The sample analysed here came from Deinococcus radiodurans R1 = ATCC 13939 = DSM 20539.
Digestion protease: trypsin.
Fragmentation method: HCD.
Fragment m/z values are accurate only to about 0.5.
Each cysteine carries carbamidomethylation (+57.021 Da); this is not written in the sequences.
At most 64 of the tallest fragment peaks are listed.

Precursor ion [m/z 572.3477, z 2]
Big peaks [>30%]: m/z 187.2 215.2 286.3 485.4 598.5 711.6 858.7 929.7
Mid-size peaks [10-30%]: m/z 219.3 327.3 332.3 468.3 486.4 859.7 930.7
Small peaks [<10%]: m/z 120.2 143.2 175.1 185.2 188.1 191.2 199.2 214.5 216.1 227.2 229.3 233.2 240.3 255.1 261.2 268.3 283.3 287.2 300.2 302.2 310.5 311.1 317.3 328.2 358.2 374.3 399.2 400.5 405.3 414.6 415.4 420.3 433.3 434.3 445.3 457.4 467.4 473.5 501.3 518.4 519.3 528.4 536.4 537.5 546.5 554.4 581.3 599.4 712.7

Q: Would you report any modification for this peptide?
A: No reportable modification.

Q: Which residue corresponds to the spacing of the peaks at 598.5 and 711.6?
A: Observed difference: 113.1. Matching residue: leucine or isoleucine (L/I). Residue mass: 113.1.

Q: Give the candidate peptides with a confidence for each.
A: TLAFLIPAAAR (very strong)

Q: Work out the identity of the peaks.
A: 120.2 is imm. F | 175.1 is y1 | 187.2 is a2 | 215.2 is b2 | 229.3 is y2-17 | 268.3 is b3-18 | 286.3 is b3 | 317.3 is y3 | 405.3 is a4 | 415.4 is b4-18 | 433.3 is b4 | 434.3 is b4 iso1 | 468.3 is y5-17 | 485.4 is y5 | 486.4 is y5 iso1 | 528.4 is b5-18 | 546.5 is b5 | 598.5 is y6 | 599.4 is y6 iso1 | 711.6 is y7 | 712.7 is y7 iso1 | 858.7 is y8 | 859.7 is y8 iso1 | 929.7 is y9 | 930.7 is y9 iso1

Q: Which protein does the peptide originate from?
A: RNA helicase (DR_0335, Q9RXH8), residues 78 to 88.